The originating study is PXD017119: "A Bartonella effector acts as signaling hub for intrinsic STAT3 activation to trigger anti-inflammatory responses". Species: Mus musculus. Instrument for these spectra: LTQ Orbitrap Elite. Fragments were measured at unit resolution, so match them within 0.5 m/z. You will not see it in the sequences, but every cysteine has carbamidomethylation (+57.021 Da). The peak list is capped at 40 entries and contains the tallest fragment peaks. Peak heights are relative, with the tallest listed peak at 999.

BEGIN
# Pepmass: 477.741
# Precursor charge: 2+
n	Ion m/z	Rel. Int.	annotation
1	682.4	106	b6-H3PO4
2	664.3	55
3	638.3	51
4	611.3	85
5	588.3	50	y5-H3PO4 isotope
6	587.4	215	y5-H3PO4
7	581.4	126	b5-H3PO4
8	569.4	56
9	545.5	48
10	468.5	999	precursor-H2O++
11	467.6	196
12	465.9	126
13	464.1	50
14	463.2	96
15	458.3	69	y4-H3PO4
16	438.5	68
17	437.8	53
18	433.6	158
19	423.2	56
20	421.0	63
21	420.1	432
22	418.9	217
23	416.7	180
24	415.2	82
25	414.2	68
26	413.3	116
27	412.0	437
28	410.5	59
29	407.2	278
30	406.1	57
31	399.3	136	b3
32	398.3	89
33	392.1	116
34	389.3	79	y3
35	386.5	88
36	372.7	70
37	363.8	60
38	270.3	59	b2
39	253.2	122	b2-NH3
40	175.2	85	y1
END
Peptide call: LRES[Phospho]ITR
Probability correct: 0.95
Modifications: phosphorylation on S4
Formula: C36H68N13O15P
Monoisotopic mass: 953.4695 Da
Explained intensity: 37%
Order not shown by the fragments: L1-R2, I5-T6